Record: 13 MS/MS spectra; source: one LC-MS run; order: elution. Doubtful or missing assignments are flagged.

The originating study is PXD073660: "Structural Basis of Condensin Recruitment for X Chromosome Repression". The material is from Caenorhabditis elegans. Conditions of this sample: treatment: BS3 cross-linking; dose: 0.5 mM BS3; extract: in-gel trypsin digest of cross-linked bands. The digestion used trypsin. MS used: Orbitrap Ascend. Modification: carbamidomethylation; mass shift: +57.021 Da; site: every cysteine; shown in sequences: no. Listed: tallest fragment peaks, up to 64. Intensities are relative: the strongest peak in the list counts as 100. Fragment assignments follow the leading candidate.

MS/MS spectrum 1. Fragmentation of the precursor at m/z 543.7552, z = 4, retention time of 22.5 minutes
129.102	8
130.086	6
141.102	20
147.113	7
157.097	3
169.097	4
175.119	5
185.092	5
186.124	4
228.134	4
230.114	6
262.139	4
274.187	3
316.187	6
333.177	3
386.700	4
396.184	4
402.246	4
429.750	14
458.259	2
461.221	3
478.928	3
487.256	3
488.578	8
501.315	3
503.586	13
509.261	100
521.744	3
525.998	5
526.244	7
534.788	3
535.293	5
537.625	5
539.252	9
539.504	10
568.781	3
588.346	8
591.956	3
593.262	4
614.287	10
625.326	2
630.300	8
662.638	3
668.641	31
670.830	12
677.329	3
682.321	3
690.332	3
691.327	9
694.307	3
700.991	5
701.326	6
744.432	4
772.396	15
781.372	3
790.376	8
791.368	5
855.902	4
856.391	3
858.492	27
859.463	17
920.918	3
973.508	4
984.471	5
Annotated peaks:
147.11  y1
262.14  y2
333.18  y3
593.26  y5
694.31  y6
791.37  y7
396.18  y7++
591.96  y16+++
630.30  y17+++
668.64  y18+++
169.10  b2
691.33  b13++
461.22  b13+++
790.38  b15++
855.90  b16++
129.10  y1-H2O
130.09  y1-NH3
521.74  y10-H2O++
682.32  b13-H2O++
781.37  b15-H2O++
141.10  a2
539.25  parent-H2O++++
539.50  parent-NH3++++
Top hit: [+26.0157]-AADDRNETGRPATPTMEADK
Probability correct: 85%
Competing matches: anything else 15%
Calculated mass: 2170.9913 Da | Bonds covered: 10 of 19 | Residues whose order the peaks leave open: A1-A2, R5-T13

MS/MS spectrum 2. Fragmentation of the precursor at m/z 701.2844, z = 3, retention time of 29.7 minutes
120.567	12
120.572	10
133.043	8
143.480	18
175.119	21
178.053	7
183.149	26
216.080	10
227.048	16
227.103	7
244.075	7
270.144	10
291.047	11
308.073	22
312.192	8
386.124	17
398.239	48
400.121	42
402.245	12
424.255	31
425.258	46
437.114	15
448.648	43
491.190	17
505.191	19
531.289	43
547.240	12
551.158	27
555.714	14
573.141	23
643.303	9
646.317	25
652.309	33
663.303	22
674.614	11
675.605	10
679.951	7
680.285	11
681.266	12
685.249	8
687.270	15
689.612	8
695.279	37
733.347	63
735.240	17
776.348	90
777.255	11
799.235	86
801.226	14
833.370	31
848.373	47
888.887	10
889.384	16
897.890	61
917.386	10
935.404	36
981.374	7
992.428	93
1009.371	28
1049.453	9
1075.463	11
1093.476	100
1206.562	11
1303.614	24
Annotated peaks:
175.12  y1
402.25  y3
531.29  y4
646.32  y5
733.35  y6
848.37  y7
935.40  y8
992.43  y9
1093.48  y10
547.24  y10++
1206.56  y11
1303.61  y12
652.31  y12++
776.35  y14++
833.37  y15++
897.89  y16++
308.07  b2
437.11  b3
551.16  b4
799.24  b6
1009.37  b8
1075.46  y10-H2O
643.30  y12-H2O++
888.89  y16-H2O++
889.38  y16-NH3++
244.08  b2-CH4SO
735.24  b6-CH4SO
133.04  a1
981.37  a8
679.95  parent-CH4SO+++
695.28  parent-H2O+++
312.19  internal PIT
680.29  parent-CH4SO+++ isotope
Top hit: CM[+15.9949]ENPEPITGSDSDENLR plus a sodium ion in place of a proton (+21.982 Da), site not determined
Probability correct: 90%

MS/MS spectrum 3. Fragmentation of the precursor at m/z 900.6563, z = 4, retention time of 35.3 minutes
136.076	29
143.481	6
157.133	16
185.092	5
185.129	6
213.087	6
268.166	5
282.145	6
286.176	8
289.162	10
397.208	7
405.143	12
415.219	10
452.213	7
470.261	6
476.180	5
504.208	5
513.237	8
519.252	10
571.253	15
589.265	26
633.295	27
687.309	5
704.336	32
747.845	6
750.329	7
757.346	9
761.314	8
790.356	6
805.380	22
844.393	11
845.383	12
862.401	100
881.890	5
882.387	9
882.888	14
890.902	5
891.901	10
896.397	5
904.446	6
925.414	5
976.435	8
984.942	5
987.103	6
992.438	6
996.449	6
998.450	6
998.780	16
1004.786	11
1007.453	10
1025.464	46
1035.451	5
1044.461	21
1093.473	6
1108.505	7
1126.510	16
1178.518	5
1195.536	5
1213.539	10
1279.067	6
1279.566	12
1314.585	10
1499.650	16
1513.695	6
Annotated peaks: no assignments
Top hit: unknown

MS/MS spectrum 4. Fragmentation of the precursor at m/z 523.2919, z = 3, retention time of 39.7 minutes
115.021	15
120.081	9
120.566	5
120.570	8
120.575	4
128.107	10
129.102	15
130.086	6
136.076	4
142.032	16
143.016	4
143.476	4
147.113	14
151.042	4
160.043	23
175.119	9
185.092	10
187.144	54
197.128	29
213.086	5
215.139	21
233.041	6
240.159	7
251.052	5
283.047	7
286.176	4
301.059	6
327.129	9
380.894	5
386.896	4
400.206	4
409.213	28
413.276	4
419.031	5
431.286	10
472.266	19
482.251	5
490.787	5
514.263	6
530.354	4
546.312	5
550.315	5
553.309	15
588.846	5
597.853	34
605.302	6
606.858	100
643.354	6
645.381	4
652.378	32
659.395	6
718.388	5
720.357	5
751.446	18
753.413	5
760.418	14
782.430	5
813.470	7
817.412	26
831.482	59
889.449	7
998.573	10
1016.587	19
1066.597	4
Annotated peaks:
147.11  y1
720.36  y6
817.41  y7
409.21  y7++
553.31  b5
652.38  b6
751.45  b7
129.10  y1-H2O
130.09  y1-NH3
753.41  y7-CH4SO
400.21  y7-H2O++
175.12  b3-H2O++
Top hit: IRPADVVPETIM[+15.9949]T[-18.0106]K
Probability correct: 15%
Competing matches: IRPADVVPET[-18.0106]IM[+15.9949]TK 15%; IRPADVVPE[-18.0106]TIM[+15.9949]TK 5%; anything else 65%

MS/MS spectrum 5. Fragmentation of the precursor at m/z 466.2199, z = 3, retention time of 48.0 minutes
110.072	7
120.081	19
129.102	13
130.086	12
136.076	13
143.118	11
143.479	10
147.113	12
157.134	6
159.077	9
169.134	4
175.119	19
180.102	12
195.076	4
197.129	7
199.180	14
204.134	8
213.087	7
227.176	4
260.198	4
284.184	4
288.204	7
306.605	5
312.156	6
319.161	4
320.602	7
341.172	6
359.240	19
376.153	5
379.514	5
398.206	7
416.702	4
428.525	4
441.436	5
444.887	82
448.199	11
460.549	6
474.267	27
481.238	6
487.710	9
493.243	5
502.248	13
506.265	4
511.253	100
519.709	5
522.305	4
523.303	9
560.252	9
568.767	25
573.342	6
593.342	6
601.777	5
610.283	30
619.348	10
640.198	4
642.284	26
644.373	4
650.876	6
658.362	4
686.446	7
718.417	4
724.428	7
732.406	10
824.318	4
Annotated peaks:
175.12  y1
288.20  y2
359.24  y3
474.27  y4
573.34  y5
644.37  y6
511.25  y9++
341.17  y9+++
568.77  y10++
379.51  y10+++
642.28  y11++
428.53  y11+++
376.15  b3
640.20  b5
824.32  b7
502.25  y9-H2O++
560.25  y10-NH3++
610.28  y11-CH4SO++
197.13  b2-CH4SO
312.16  b3-CH4SO
444.89  parent-CH4SO+++
460.55  parent-NH3+++
Top hit: LM[+15.9949]DPELAVDALR with a calcium ion in place of two protons (+37.947 Da) (unlocalised)
Probability correct: 90%

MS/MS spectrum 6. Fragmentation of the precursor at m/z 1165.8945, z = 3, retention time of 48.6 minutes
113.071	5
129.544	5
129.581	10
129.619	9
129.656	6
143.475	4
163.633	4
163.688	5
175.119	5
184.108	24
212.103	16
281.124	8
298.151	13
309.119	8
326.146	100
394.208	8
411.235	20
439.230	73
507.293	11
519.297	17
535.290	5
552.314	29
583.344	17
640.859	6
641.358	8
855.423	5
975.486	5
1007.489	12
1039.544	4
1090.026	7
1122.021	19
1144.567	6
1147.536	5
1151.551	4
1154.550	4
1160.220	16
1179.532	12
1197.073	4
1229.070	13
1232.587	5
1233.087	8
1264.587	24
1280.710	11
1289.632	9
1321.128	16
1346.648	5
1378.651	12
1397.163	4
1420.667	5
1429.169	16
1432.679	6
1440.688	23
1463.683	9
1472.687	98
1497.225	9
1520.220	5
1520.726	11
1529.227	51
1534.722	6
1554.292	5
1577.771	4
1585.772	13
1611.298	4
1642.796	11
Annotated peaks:
175.12  y1
519.30  y10++
583.34  y11++
1280.71  y12
640.86  y12++
1007.49  y18++
1122.02  y20++
1179.53  y21++
1229.07  y22++
1264.59  y23++
1321.13  y24++
1378.65  y25++
1429.17  y26++
1472.69  y27++
1529.23  y28++
1585.77  y29++
1642.80  y30++
212.10  b2
326.15  b3
439.23  b4
552.31  b5
855.42  b8
1039.54  b10
975.49  y18-CH4SO++
1090.03  y20-CH4SO++
1147.54  y21-CH4SO++
1197.07  y22-CH4SO++
1232.59  y23-CH4SO++
1346.65  y25-CH4SO++
1397.16  y26-CH4SO++
1420.67  y26-NH3++
1440.69  y27-CH4SO++
1463.68  y27-H2O++
1497.23  y28-CH4SO++
1520.22  y28-H2O++
1520.73  y28-NH3++
309.12  b3-NH3
535.29  b5-NH3
113.07  a1
184.11  a2
298.15  a3
411.24  a4
1144.57  parent-CH4SO+++
1160.22  parent-NH3+++
641.36  y12++ isotope
1233.09  y23-CH4SO++ isotope
Top hit: [+26.0157]-NANLISTDIAVDNDVNM[+15.9949]EEDDKPGPSRPATVR
Probability correct: 85%
Competing matches: anything else 15%
Calculated mass: 3494.6584 Da | Bonds covered: 16 of 31 | Residues whose order the peaks leave open: N1-A2, N13-D14, V15-D20, P23-V31

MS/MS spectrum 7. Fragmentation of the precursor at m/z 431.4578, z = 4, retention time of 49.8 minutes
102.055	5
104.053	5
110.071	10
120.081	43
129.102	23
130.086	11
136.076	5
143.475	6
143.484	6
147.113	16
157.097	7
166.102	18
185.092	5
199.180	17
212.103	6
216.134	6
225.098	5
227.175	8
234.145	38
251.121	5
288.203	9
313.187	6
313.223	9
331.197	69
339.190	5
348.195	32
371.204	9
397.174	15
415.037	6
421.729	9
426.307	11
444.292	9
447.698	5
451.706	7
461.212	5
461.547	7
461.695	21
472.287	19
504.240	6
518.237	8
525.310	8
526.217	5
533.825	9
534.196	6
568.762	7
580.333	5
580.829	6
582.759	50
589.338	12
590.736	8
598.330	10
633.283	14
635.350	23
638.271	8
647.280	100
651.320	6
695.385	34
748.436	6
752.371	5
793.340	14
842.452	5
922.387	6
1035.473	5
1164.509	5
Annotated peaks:
147.11  y1
234.15  y2
331.20  y3
166.10  y3++
227.18  b2
793.34  b7
922.39  b8
1035.47  b9
1164.51  b10
129.10  y1-H2O
130.09  y1-NH3
216.13  y2-H2O
313.19  y3-H2O
157.10  y3-H2O++
199.18  a2
102.06  E immonium
Top hit: ILGLNEDEIEEVPSK and a calcium ion in place of two protons (+37.947 Da), position not fixed by the fragments
Probability correct: 90%

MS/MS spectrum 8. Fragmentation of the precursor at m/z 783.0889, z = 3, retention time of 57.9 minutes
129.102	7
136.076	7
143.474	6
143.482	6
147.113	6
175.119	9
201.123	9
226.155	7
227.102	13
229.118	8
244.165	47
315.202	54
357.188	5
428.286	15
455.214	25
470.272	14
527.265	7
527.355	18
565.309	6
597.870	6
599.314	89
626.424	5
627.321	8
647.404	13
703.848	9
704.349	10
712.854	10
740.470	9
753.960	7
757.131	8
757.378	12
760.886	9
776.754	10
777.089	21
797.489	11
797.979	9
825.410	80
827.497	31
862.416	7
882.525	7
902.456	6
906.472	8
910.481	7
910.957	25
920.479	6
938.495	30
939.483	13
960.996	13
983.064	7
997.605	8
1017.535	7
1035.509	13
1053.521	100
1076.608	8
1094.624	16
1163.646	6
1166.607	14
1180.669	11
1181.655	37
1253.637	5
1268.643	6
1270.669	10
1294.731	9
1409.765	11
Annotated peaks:
147.11  y1
244.17  y2
315.20  y3
428.29  y4
527.36  y5
626.42  y6
740.47  y7
827.50  y8
997.61  y10
1094.62  y11
1181.66  y12
1294.73  y13
1409.77  y14
357.19  b3
470.27  b4
599.31  b5
825.41  b7
938.50  b8
1053.52  b9
527.27  b9++
1166.61  b10
1253.64  b11
627.32  b11++
704.35  b13++
760.89  b14++
910.96  b17++
129.10  y1-H2O
226.16  y2-H2O
1076.61  y11-H2O
1163.65  y12-H2O
920.48  b8-H2O
1035.51  b9-H2O
777.09  parent-H2O+++
201.12  internal LS
227.10  internal EP
229.12  internal ID
455.21  internal PEID
Top hit: RAEIEPEIDLSN[-17.0265]GLSNVVIAPK
Probability correct: 75%
Competing matches: anything else 25%

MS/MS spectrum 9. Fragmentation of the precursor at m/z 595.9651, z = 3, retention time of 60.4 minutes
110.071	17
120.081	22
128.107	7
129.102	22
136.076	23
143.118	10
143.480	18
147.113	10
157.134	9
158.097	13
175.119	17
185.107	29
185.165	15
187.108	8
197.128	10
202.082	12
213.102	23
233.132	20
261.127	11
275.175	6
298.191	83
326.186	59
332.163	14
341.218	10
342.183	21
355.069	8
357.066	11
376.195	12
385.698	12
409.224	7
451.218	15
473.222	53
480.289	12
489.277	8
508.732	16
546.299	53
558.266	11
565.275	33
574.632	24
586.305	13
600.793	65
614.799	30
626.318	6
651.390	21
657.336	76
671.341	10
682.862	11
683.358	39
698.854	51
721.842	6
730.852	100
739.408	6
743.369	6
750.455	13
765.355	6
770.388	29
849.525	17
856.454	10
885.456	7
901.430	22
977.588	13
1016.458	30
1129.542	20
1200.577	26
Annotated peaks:
175.12  y1
376.20  y3
489.28  y4
546.30  y5
683.36  y6
342.18  y6++
770.39  y7
385.70  y7++
901.43  y8
451.22  y8++
1016.46  y9
508.73  y9++
1129.54  y10
565.28  y10++
1200.58  y11
600.79  y11++
730.85  y13++
326.19  b2
473.22  b3
586.31  b4
657.34  b5
885.46  b7
698.85  y13-CH4SO++
721.84  y13-H2O++
409.22  b3-CH4SO
298.19  a2
574.63  parent-CH4SO+++
202.08  internal NS
233.13  internal M[+15.9949]I-CO
261.13  internal M[+15.9949]I
332.16  internal M[+15.9949]IA
110.07  H immonium
Top hit: [+26.0157]-LWM[+15.9949]IALDMSHGINSR
Probability correct: 85%
Competing matches: anything else 15%
Calculated mass: 1784.8702 Da | Bonds covered: 12 of 14 | Residues whose order the peaks leave open: L1-W2, N13-S14

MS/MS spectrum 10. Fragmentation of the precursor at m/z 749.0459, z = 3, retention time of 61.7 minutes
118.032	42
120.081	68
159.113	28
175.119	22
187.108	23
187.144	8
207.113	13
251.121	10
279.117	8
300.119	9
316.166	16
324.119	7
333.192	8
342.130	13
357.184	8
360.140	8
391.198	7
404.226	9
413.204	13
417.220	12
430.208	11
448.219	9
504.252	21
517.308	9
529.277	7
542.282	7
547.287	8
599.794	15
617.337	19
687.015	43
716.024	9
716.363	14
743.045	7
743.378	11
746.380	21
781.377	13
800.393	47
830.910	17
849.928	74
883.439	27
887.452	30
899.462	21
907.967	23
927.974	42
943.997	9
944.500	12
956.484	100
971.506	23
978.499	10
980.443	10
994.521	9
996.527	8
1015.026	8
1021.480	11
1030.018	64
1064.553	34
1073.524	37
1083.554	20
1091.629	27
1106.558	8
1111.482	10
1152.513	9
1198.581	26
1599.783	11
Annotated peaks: no assignments
Top hit: no reliable match

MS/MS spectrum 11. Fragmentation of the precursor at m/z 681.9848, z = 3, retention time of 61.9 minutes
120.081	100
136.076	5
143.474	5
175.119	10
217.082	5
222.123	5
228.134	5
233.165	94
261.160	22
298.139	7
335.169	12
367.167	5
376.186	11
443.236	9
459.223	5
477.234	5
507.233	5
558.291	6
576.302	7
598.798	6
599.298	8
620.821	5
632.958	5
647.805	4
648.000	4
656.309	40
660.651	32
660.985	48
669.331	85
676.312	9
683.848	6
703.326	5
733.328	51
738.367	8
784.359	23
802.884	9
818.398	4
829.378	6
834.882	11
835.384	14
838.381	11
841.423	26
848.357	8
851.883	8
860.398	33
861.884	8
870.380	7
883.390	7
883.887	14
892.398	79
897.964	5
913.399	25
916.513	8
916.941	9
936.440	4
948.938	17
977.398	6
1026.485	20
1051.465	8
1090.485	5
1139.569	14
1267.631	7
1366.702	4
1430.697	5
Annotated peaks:
175.12  y1
507.23  y4
733.33  y6
367.17  y6++
848.36  y7
784.36  y13++
834.88  y14++
892.40  y15++
948.94  y16++
632.96  y16+++
261.16  b2
376.19  b3
477.23  b4
576.30  b5
916.51  b8
443.24  y4-CH4SO
669.33  y6-CH4SO
335.17  y6-CH4SO++
802.88  y14-CH4SO++
860.40  y15-CH4SO++
883.39  y15-H2O++
883.89  y15-NH3++
916.94  y16-CH4SO++
459.22  b4-H2O
558.29  b5-H2O
233.17  a2
660.65  parent-CH4SO+++
676.31  parent-NH3+++
217.08  internal DT
228.13  internal VQ
120.08  F immonium
660.99  parent-CH4SO+++ isotope
835.38  y14++ isotope
Top hit: FLDTVVQLLEDPENM[+15.9949]AR, carrying a calcium ion in place of two protons (+37.947 Da) at an undetermined site
Probability correct: 90%

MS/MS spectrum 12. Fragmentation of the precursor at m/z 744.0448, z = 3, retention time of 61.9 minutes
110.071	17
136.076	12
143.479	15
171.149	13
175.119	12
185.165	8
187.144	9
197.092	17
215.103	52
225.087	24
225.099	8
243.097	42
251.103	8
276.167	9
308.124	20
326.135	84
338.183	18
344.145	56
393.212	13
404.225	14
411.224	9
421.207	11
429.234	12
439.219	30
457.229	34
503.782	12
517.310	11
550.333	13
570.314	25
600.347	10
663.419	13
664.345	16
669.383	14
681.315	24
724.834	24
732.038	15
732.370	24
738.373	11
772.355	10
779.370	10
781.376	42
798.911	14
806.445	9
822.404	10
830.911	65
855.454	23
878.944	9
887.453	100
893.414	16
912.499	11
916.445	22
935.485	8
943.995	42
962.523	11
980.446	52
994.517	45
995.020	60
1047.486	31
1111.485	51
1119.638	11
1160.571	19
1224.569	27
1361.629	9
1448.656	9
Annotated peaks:
175.12  y1
276.17  y2
404.23  y3
517.31  y4
664.35  y5
779.37  y6
893.41  y7
980.45  y8
1111.49  y9
1224.57  y10
1361.63  y11
681.32  y11++
1448.66  y12
724.83  y12++
781.38  y13++
830.91  y14++
887.45  y15++
944.00  y16++
994.52  y17++
243.10  b2
344.15  b3
457.23  b4
570.31  b5
669.38  b6
503.78  b9++
1119.64  b10
600.35  y5-CH4SO
916.45  y8-CH4SO
1047.49  y9-CH4SO
1160.57  y10-CH4SO
798.91  y14-CH4SO++
822.40  y14-NH3++
855.45  y15-CH4SO++
878.94  y15-NH3++
935.49  y16-NH3++
962.52  y17-CH4SO++
225.09  b2-H2O
326.14  b3-H2O
439.22  b4-H2O
215.10  a2
429.23  a4
738.37  parent-NH3+++
225.10  internal SH
338.18  internal LSH
110.07  H immonium
995.02  y17++ isotope
Top hit: [+26.0157]-ESTILVLSHLMSNDM[+15.9949]IQTR
Probability correct: 90%
Calculated mass: 2229.1133 Da | Bonds covered: 17 of 18 | Residues whose order the peaks leave open: E1-S2

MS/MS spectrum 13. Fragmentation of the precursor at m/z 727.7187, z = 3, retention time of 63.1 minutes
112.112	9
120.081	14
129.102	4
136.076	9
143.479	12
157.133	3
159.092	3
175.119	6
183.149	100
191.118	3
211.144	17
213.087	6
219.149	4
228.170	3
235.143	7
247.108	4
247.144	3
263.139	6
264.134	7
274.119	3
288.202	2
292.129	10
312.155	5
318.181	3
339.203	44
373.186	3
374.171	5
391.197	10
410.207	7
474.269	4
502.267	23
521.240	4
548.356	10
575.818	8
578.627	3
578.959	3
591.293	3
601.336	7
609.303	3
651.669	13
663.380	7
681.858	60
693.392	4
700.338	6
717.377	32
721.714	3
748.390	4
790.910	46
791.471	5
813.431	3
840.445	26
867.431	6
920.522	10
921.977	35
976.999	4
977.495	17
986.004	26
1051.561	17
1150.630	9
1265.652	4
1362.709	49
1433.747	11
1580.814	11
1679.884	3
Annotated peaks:
175.12  y1
288.20  y2
548.36  y4
663.38  y5
791.47  y6
920.52  y7
1051.56  y8
1150.63  y9
575.82  y9++
1265.65  y10
1362.71  y11
681.86  y11++
1433.75  y12
717.38  y12++
1580.81  y13
790.91  y13++
1679.88  y14
840.45  y14++
921.98  y15++
986.00  y16++
211.14  b2
339.20  b3
502.27  b4
601.34  b5
977.00  y16-H2O++
977.50  y16-NH3++
183.15  a2
474.27  a4
721.71  parent-H2O+++
213.09  internal PD
219.15  internal VF-CO
235.14  internal YV-CO
247.14  internal VF
263.14  internal YV
264.13  internal QY-CO
292.13  internal QY
312.16  internal PDV
318.18  internal VFA
391.20  internal QYV
410.21  internal YVF
700.34  internal PDVMEK
120.08  F immonium
136.08  Y immonium
Top hit: [+26.0157]-AIQYVFAPDVMEKDFLLR
Probability correct: 85%
Competing matches: anything else 15%
Calculated mass: 2180.1340 Da | Bonds covered: 15 of 17 | Residues whose order the peaks leave open: A1-I2, F15-L16